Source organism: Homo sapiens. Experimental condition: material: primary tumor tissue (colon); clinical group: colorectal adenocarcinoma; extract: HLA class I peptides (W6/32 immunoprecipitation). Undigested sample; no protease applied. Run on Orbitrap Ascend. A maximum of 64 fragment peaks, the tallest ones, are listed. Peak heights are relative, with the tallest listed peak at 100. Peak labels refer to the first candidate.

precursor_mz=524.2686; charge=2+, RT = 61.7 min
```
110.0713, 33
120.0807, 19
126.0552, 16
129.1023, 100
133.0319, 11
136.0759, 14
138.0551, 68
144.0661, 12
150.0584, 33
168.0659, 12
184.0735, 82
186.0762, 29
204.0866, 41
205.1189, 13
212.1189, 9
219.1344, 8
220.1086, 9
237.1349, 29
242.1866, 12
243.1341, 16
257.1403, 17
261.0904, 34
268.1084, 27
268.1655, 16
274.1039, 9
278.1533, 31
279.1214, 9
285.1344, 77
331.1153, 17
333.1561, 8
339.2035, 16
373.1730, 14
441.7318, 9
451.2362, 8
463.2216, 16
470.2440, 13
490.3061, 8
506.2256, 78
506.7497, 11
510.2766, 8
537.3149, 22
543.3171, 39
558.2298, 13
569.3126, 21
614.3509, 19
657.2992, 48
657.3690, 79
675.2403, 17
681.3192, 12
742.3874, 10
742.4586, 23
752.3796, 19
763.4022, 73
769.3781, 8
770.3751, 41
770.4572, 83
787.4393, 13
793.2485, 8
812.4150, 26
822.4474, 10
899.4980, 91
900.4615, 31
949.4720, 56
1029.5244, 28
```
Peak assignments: 150.0584 y1; 278.1533 y2; 490.3061 y4; 763.4022 y7; 900.4615 y8; 285.1344 b2; 558.2298 b5; 657.2992 b6; 441.7318 y8-H2O++; 752.3796 b7-H2O; 257.1403 a2; 274.1039 int. SAD; 373.1730 int. SADV; 110.0713 H immonium; 120.0807 F immonium
Proposed sequence: FHSADVLKM
Estimated probability: 99%
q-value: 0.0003; From protein: BMP-2-inducible protein kinase (BMP2K, Q9NSY1); Location: 1112-1120; Measured neutral mass: 1046.523 Da; Stretches of unproven order: S3-D5